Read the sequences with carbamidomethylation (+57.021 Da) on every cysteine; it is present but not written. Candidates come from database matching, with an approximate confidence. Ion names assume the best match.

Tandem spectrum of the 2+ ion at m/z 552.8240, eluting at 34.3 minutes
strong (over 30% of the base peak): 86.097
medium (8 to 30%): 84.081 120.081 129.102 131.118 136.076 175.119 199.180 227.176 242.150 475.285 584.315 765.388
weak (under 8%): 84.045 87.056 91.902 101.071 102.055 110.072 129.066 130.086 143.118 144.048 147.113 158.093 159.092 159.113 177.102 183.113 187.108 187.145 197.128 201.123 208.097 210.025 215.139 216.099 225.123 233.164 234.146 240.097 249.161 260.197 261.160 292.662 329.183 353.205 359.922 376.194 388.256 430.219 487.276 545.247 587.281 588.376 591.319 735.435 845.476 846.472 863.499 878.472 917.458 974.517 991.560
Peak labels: 86.097: immonium L/I; 120.081: immonium F; 129.102: y1-H2O; 84.081: immonium K-NH3; 242.150: b2; 475.285: y5; 147.113: y1; 225.123: b2-NH3; 101.071: immonium Q; 84.045: immonium Q-NH3; 201.123: int(LS); 588.376: y6; 863.499: y8; 233.164: int(FL-CO); 846.472: y8-NH3; 260.197: y2; 735.435: y7; 388.256: y4; 130.086: y1-NH3; 261.160: int(FL); 129.066: int(GA); 487.276: y9-H2O++; 329.183: int(LSGA); 216.099: int(SGA); 183.113: int(LS-H2O); 991.560: y9
Matches:
1. LQQFLSGALK | 0.99
Modifications: none | Molecular formula: C51H85N13O14 | Calculated monoisotopic mass: 1103.6339 Da | Mass error: -0.4 ppm | Explained intensity: 59% | Cleavages seen: 8 of 9 | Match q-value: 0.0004

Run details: Digestion protease: trypsin. Measured on Q Exactive HF (HCD).